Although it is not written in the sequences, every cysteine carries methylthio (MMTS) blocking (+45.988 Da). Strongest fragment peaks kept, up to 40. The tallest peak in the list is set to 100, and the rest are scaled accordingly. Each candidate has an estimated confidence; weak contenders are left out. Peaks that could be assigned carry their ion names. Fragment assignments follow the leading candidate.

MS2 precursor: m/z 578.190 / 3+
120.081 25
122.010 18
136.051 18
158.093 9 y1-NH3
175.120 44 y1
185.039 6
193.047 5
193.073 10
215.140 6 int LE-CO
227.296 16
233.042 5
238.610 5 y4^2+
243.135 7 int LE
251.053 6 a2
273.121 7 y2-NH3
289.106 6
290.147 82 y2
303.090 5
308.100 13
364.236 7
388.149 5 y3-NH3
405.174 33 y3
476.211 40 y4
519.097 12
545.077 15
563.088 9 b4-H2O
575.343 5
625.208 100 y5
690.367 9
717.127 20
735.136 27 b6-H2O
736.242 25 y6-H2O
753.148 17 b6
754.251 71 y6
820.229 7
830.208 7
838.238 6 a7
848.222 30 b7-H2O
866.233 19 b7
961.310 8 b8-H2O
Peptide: ECCH(ox)GDLLECADDR
Chance of being right: 70%
Alternatives: another sequence or form - 30%
Measured neutral mass: 1731.548 Da

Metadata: The sample was prepared from Arabidopsis thaliana. Sample conditions: strain: Col-0; material: seedlings, 7-day-old; extract: streptavidin pull-down of biotinylated proteins, on-bead trypsin digest. Enzymatic digestion was performed using trypsin. Which instrument and fragmentation? Orbitrap Exploris 480 and HCD.